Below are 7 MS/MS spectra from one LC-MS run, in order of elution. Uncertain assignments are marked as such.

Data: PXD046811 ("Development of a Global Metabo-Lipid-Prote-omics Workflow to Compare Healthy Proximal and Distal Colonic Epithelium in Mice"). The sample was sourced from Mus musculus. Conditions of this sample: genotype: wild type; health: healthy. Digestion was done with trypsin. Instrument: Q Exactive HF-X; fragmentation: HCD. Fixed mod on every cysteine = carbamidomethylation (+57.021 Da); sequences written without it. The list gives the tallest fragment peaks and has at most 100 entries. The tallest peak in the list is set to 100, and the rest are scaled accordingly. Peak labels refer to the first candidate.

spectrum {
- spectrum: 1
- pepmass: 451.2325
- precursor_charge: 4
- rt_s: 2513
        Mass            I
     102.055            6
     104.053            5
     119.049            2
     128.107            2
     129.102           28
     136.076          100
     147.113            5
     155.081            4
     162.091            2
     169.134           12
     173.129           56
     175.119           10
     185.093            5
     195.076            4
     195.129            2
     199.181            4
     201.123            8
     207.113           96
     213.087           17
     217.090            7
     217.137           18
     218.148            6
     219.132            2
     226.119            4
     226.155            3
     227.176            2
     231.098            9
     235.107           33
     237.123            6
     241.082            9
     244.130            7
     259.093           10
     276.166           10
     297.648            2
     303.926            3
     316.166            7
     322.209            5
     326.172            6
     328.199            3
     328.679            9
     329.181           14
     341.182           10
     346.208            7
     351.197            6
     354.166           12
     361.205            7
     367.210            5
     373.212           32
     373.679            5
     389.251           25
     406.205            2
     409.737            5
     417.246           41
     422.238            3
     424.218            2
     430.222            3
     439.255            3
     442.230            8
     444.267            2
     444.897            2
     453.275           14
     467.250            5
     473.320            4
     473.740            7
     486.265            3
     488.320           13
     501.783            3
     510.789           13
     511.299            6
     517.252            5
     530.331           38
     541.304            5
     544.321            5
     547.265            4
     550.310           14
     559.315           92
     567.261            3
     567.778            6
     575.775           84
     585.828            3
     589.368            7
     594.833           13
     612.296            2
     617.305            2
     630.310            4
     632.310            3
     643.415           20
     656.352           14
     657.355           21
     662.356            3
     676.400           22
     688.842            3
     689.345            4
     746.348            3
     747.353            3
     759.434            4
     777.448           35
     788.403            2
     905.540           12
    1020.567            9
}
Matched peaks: y(1) (175.12); y(5)^2 (316.17); y(6) (746.35); y(6)^2 (373.68); y(7)^2 (430.22); y(8)^2 (473.74); y(9)^2 (517.25); y(10)^2 (567.78); y(11)^2 (632.31); y(12)^2 (688.84); b(6)-NH3^2 (326.17); a(1) (102.06); y(12)^2 isotope (689.35)
Candidates, best first:
1. EAPKIETSSLDGENRR, 0.90
Modified residues: none
Chemical formula: C73H124N24O29
Calculated mass: 1800.8966 Da
Residues the ladder does not order: E1-K4, G12-R15
Further peaks fit a co-eluting peptide: YAPDKTSTVLTR, 3+, precursor 451.25. Ions: b(2) (235.11); y(2) (276.17); y(3) (389.25); y(4) (488.32); y(5) (589.37); y(6) (676.40); y(7) (777.45); y(8) (905.54); y(9) (1020.57)

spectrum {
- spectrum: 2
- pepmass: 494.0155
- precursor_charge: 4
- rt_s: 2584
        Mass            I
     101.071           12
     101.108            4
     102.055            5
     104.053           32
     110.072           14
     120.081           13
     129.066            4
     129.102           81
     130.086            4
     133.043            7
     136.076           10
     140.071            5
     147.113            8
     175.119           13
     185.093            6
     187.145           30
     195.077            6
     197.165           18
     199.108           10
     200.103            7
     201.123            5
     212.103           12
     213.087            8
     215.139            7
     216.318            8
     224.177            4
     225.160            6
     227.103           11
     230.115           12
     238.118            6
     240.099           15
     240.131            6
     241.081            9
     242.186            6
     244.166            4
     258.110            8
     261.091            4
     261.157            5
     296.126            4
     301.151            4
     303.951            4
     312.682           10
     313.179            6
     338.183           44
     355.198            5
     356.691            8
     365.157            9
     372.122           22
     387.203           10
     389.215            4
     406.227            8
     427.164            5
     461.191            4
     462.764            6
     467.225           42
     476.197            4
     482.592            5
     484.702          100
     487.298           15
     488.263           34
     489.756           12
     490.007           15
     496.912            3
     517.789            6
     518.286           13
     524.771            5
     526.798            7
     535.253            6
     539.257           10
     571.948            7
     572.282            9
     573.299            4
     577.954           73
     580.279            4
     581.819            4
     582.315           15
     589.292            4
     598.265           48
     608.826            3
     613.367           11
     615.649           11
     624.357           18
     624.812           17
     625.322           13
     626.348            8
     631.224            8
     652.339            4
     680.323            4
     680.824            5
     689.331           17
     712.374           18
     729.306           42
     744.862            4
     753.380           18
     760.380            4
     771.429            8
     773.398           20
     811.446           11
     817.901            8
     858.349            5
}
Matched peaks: y(1) (147.11); y(2) (244.17); y(4) (487.30); y(5) (624.36); y(5)^2 (312.68); y(6) (771.43); y(8)^2 (524.77); y(9)^2 (589.29); y(10)^2 (624.81); y(11)^2 (689.33); y(12)^2 (753.38); y(13)^2 (817.90); y(14)^3 (577.95); y(15)^3 (615.65); b(2) (242.19); y(1)-H2O (129.10); y(1)-NH3 (130.09); y(11)-H2O^2 (680.32); y(11)-NH3^2 (680.82); y(12)-NH3^2 (744.86); b(2)-H2O (224.18); b(2)-NH3 (225.16); a(1) (101.11); prec-NH3^4 (489.76); PEK internal (355.20); immonium E (102.06); immonium H (110.07); immonium F (120.08); immonium Y (136.08); prec-NH3^4 isotope (490.01)
Candidates, best first:
1. KLPEKEAENYFHSRPK, 0.90
Modified residues: none
Chemical formula: C89H137N25O26
Calculated mass: 1972.0167 Da
Residues the ladder does not order: N9-Y10, S13-R14
Further peaks fit a co-eluting peptide: QEMMEYR, 2+, precursor 493.71. Ions: y(1) (175.12); b(2) (258.11); y(2) (338.18); y(3) (467.23); y(4) (598.27); y(5) (729.31); y(6) (858.35)

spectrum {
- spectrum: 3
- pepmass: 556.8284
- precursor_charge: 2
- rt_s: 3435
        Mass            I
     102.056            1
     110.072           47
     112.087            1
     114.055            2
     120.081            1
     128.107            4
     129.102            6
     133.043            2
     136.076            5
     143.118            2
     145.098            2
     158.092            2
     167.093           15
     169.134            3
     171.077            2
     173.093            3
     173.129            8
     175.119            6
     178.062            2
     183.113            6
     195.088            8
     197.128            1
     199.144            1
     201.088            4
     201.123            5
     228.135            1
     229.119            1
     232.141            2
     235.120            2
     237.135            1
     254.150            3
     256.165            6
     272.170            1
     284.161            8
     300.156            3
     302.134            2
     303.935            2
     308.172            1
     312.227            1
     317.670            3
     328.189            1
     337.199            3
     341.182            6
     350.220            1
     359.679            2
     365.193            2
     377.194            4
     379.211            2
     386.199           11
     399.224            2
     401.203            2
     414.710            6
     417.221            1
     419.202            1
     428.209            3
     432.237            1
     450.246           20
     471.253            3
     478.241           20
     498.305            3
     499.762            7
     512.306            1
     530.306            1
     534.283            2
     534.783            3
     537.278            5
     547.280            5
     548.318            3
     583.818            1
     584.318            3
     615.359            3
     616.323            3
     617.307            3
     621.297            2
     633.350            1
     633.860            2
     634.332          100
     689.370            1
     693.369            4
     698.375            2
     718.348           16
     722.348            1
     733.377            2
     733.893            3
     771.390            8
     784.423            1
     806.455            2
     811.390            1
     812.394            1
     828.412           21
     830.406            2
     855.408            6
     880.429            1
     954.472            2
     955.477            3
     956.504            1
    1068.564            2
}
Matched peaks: y(1) (175.12); y(6) (615.36); b(4) (498.31); y(1)-NH3 (158.09); prec-NH3^2 (548.32); immonium R-NH3 (112.09)
Candidates, best first:
1. RLLDGLAQAR, 0.60
Further peaks fit a co-eluting peptide: VTAEVVLVHPGGGSTSR, 3+, precursor 555.97. Ions: b(2) (201.12); b(4) (401.20); y(7) (621.30); y(8) (718.35); y(9) (855.41); y(10) (954.47)

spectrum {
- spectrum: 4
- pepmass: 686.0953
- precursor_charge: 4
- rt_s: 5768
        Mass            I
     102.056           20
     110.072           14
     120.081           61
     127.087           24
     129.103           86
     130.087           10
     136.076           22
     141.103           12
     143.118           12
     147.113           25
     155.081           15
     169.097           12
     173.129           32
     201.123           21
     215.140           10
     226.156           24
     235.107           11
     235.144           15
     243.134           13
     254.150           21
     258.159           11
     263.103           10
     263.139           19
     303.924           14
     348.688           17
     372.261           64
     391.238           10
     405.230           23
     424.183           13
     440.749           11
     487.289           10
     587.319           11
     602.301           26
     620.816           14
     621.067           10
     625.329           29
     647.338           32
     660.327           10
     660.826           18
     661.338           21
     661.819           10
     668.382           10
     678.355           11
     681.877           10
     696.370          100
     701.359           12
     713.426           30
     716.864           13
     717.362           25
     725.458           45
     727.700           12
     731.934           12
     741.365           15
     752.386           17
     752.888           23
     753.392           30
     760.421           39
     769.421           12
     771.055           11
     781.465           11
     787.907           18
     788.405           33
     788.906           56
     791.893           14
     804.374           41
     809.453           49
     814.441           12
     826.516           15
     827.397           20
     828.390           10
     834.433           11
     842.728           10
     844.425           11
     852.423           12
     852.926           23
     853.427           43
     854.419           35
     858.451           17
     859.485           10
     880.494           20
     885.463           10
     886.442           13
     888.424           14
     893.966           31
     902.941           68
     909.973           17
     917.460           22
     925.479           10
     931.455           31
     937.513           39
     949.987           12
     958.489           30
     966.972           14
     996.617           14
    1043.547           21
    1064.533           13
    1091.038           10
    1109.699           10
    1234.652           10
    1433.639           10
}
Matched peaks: y(1) (147.11); y(3) (372.26); y(4) (487.29); y(7) (804.37); y(8) (917.46); y(9) (1064.53); y(15)^2 (854.42); y(16)^2 (902.94); y(16)^3 (602.30); y(17)^2 (931.46); y(18)^2 (966.97); b(5) (625.33); b(6) (696.37); b(6)^2 (348.69); b(7) (809.45); b(7)^2 (405.23); b(8) (880.49); b(8)^2 (440.75); b(9) (937.51); y(1)-H2O (129.10); y(1)-NH3 (130.09); y(4)-H2O^2 (235.14); b(6)-H2O (678.36); a(1) (102.06); a(2) (258.16); PPND internal (424.18); immonium F (120.08)
Candidates, best first:
1. ERIPEALAGPPNDFGLFLSDDDPKK, 0.90
Modified residues: none
Chemical formula: C123H189N31O40
Calculated mass: 2740.3708 Da
Residues the ladder does not order: E1-E5, P11-L16, S19-D21, P23-K24

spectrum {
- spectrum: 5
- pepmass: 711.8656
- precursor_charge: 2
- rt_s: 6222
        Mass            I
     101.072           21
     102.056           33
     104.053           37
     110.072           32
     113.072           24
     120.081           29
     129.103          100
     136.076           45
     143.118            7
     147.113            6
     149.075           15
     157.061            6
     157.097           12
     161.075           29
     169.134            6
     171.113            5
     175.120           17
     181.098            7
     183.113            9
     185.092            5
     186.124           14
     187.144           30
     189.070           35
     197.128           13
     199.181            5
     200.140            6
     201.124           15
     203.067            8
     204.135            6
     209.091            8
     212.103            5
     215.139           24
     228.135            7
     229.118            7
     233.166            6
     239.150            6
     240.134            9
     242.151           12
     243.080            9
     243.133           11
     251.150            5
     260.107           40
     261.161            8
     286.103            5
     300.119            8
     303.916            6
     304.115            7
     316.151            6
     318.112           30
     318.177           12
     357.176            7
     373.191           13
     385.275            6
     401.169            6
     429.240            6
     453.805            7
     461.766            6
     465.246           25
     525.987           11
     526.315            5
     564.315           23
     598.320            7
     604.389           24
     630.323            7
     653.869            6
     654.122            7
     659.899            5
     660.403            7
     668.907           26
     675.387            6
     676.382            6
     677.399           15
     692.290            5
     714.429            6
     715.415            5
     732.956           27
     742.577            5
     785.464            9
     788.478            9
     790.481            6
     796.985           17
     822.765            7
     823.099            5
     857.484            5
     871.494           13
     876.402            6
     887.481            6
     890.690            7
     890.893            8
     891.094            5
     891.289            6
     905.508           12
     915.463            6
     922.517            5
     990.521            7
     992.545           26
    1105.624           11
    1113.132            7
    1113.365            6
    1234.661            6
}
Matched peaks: y(1) (147.11); y(2) (204.14); y(3) (318.18); y(4) (465.25); y(5) (564.32); y(6) (677.40); y(7) (790.48); y(8) (905.51); y(9) (992.55); y(10) (1105.62); y(11) (1234.66); b(2) (189.07); b(3) (318.11); y(1)-H2O (129.10); y(2)-H2O (186.12); a(2) (161.08); LSD internal (316.15); immonium E (102.06); immonium M (104.05); immonium F (120.08)
Candidates, best first:
1. GMELSDLIVFNGK, 0.90
Modified residues: none
Chemical formula: C63H103N15O20S
Calculated mass: 1421.7225 Da
Residues the ladder does not order: G1-M2

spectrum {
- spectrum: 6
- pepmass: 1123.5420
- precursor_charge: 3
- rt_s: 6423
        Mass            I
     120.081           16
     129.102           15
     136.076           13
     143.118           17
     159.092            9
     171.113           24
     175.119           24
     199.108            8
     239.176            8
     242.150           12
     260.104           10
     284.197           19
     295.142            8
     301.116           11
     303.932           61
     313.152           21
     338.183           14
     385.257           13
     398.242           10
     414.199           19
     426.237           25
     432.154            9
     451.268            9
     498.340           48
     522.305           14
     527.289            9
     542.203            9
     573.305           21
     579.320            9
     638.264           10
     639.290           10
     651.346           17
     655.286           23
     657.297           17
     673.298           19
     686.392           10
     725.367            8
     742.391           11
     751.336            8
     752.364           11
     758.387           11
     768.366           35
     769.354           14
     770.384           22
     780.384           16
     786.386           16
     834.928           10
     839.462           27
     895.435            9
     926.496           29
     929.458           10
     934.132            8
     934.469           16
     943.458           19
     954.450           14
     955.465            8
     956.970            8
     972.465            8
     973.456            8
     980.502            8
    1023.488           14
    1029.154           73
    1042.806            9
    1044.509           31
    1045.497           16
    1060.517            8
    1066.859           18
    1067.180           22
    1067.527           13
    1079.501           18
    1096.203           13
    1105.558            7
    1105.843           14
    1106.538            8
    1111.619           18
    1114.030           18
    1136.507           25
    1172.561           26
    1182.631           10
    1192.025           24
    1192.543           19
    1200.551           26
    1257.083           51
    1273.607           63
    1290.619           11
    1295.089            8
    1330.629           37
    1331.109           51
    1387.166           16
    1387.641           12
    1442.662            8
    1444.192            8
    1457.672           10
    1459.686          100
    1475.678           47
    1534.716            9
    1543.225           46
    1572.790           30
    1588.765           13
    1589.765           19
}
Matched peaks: y(1) (175.12); y(3) (385.26); y(4) (498.34); y(7) (839.46); y(8) (926.50); y(10) (1111.62); y(11) (1182.63); y(15)^2 (834.93); y(17)^2 (956.97); y(20)^2 (1136.51); y(21)^2 (1200.55); y(22)^2 (1257.08); y(23)^2 (1330.63); y(24)^2 (1387.17); y(25)^2 (1444.19); y(27)^2 (1543.23); y(27)^3 (1029.15); y(28)^3 (1066.86); b(2) (171.11); b(3) (284.20); y(21)-NH3^2 (1192.03); y(27)-NH3^2 (1534.72); b(6)-NH3 (579.32); b(29)-H2O^2 (1588.77); a(2) (143.12); LAG internal (242.15); PTN-H2O internal (295.14); PTN internal (313.15); IPTN internal (426.24); PTNLF internal (573.31); PTNLFL internal (686.39); immonium F (120.08)
Candidates, best first:
1. GIIPTNLFLQDEDEDEDELAGKSPEDLPLR, 0.90
Modified residues: none
Chemical formula: C146H230N36O55
Calculated mass: 3367.6307 Da
Residues the ladder does not order: G1-I2, P4-T5, D11-D13, E14-D15, E16-L19, G21-K22, P24-D26, P28-L29

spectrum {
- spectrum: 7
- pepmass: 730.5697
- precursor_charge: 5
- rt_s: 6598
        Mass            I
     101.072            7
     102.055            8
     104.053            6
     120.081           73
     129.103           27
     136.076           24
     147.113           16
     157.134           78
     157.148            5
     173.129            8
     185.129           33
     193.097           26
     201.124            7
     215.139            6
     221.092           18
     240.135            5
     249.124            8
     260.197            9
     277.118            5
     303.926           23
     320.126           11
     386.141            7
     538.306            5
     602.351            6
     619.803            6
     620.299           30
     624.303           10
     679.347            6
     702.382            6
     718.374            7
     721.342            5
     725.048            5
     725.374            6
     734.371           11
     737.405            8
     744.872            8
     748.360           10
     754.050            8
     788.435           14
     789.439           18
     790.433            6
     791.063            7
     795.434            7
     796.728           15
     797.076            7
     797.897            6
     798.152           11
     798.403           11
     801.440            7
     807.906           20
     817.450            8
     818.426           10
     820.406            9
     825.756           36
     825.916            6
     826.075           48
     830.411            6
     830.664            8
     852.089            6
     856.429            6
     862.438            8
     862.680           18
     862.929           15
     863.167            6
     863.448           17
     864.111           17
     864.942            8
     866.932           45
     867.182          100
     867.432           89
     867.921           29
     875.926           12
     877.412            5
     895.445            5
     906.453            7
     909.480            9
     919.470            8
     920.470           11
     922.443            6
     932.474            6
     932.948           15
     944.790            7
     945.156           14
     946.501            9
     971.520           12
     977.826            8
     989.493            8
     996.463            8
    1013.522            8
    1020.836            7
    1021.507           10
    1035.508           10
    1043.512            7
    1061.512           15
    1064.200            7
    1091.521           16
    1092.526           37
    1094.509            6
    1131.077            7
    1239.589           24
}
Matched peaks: y(1) (147.11); y(8) (946.50); y(13)^2 (737.41); y(16)^2 (909.48); y(18)^2 (1013.52); y(19)^3 (725.05); y(20)^3 (754.05); y(21)^3 (796.73); y(22)^3 (825.76); y(23)^3 (863.45); y(24)^3 (906.45); y(26)^3 (977.83); y(27)^3 (1020.84); b(2) (185.13); b(6) (718.37); b(7) (817.45); b(8) (932.47); b(9) (1061.51); b(25)^3 (944.79); y(1)-H2O (129.10); b(9)-H2O (1043.51); a(2) (157.13); immonium Q (101.07); immonium E (102.06); immonium M (104.05); immonium F (120.08)
Candidates, best first:
1. ALFEKEVDELSQSFHATQDSAQLKEGLQQLMK, 0.99
Modified residues: none
Chemical formula: C159H254N42O54S
Calculated mass: 3647.8141 Da
Residues the ladder does not order: A1-L2, F3-K5, H15-A16, T17-D19, S20-K24, G26-M31
Further peaks fit a co-eluting peptide: GYFGDMWDNILK, 2+, precursor 729.84. Ions: b(2) (221.09); y(2) (260.20); y(5) (602.35); y(6) (788.44); y(7) (919.47); y(9) (1091.52)